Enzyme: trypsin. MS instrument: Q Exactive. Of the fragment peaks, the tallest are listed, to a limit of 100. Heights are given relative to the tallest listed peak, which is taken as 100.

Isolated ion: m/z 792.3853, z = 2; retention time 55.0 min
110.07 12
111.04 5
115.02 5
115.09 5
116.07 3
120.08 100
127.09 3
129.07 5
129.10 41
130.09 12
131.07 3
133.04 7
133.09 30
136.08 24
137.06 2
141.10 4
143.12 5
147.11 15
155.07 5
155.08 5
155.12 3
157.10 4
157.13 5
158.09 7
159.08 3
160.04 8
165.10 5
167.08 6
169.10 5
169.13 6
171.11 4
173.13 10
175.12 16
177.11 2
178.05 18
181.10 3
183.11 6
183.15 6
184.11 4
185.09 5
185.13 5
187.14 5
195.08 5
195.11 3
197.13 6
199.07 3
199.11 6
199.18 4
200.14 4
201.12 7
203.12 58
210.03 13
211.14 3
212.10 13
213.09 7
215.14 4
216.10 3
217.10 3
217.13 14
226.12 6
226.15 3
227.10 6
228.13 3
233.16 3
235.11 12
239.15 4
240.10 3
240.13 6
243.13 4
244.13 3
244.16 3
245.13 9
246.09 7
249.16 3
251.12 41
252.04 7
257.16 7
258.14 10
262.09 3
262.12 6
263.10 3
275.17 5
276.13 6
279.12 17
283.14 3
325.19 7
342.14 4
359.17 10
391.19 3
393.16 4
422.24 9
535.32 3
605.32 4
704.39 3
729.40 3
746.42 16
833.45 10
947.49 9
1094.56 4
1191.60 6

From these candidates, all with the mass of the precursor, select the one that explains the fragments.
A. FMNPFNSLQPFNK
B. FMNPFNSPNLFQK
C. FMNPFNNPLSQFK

Final answer: B, FMNPFNSPNLFQK. Matched b and y ions stand at 8 for A, 11 for B and 8 for C.

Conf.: very high
Labelled peaks: {"y1": 147.11, "y2": 275.17, "y3": 422.24, "y4": 535.32, "y6": 746.42, "y7": 833.45, "y8": 947.49, "y9": 1094.56, "y10": 1191.60, "b2": 279.12, "b3": 393.16, "y1-H2O": 129.10, "y1-NH3": 130.09, "y2-H2O": 257.16, "y2-NH3": 258.14, "y6-NH3": 729.40, "a2": 251.12, "internal-PNL": 325.19, "internal-NPF": 359.17, "immonium F": 120.08}